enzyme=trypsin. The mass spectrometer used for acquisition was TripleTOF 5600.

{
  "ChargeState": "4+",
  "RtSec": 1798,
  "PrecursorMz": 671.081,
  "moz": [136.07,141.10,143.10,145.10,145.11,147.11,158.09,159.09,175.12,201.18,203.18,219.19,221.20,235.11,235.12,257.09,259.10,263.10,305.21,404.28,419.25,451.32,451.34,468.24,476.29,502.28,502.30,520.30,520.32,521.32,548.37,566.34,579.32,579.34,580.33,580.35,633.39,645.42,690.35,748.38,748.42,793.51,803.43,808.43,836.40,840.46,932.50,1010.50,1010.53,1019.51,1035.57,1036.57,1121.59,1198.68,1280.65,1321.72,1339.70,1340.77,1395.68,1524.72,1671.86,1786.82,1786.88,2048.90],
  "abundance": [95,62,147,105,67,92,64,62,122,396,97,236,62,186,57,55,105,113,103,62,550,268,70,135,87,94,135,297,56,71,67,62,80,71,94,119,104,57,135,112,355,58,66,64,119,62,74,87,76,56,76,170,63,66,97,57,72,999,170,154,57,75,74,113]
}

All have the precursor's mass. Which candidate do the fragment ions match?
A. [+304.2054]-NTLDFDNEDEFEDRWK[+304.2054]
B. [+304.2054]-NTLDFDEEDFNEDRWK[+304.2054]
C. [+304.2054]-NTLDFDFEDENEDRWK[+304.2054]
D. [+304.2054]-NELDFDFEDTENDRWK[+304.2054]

C, sequence [+304.2054]-NTLDFDFEDENEDRWK[+304.2054].

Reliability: secure, 99%
Fragment matches: 451.32: y1 +K[+304.2054], 793.51: y3 +RW, 1280.65: y7, 1395.68: y8 +D, 1524.72: y9 +E, 836.40: y10(2+) +F, 1786.82: y11 +D, 2048.90: y13 +DF, 419.25: b1 +[+304.2054]-N, 520.30: b2 +T, 633.39: b3 +L, 748.42: b4 +D, 1010.50: b6 +FD, 502.30: b2-H2O, 159.09: immonium W, 305.21: intact tag